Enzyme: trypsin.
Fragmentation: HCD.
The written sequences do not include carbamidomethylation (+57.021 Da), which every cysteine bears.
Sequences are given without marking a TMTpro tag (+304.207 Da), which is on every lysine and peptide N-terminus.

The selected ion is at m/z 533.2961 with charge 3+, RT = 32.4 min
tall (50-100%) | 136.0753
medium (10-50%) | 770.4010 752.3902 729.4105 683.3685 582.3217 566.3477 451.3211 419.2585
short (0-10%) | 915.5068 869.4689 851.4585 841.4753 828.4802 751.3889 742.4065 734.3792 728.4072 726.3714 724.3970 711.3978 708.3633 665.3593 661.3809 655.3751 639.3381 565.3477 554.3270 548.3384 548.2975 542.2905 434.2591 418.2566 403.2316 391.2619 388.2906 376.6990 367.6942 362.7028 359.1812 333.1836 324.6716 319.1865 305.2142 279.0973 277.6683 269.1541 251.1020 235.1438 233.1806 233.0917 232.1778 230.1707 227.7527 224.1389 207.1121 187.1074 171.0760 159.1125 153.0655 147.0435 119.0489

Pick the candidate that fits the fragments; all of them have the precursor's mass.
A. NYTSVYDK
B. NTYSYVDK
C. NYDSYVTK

Answer: A
The number of matched b and y ions is 10 for A, 7 for B and 3 for C.

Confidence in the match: 0.99
Peak assignments: 451.32 [y1] | 566.35 [y2] | 729.41 [y3] | 828.48 [y4] | 915.51 [y5] | 419.26 [b1] | 582.32 [b2] | 683.37 [b3] | 770.40 [b4] | 869.47 [b5] | 548.34 [y2-18] | 711.40 [y3-18] | 665.36 [b3-18] | 752.39 [b4-18] | 851.46 [b5-18] | 391.26 [a1] | 554.33 [a2] | 655.38 [a3] | 742.41 [a4] | 841.48 [a5] | 159.11 [int(SV-28)] | 187.11 [int(SV)] | 251.10 [int(YD-28)] | 279.10 [int(YD)] | 136.08 [Y immonium] | 305.21 [intact tag]